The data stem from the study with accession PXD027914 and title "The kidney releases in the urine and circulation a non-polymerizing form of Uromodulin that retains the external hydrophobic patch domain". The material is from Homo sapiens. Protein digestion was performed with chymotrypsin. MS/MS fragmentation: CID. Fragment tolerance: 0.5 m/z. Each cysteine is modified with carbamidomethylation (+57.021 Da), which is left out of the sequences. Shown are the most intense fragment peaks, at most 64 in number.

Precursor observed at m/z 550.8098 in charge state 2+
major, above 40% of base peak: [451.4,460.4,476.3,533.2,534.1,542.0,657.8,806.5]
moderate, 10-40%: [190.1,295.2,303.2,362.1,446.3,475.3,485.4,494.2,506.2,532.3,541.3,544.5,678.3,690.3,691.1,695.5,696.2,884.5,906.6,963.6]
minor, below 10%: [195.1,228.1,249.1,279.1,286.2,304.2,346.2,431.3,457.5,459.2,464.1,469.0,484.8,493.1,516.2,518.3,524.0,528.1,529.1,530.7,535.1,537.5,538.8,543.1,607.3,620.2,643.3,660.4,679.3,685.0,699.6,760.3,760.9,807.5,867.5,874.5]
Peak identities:
| m/z | ion |
|---|---|
| 295.2 | y2 +LY |
| 494.2 | y4 +AK |
| 906.6 | y8 |
| 963.6 | y9 +G |
| 195.1 | b2 +HG |
| 506.2 | b5 +PTI |
| 607.3 | b6 +T |
| 678.3 | b7 +A |
| 806.5 | b8 +K |
| 460.4 | b9²⁺ +L |
| 476.3 | y4-H2O |
| 660.4 | b7-H2O |
| 542.0 | precursor-H2O²⁺ |
| 679.3 | b7 M+1 |
| 807.5 | b8 M+1 |
Peptide candidates:
1. HGPTITAKLY: 0.99
Modifications: none | Molecular formula: C51H81N13O14 | Mass error: +2.2 ppm | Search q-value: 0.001 | Protein match: Protein AMBP (AMBP, P02760) | Residues: 142-151 | Taxon: Homo sapiens | Stretches of unproven order: P3-I5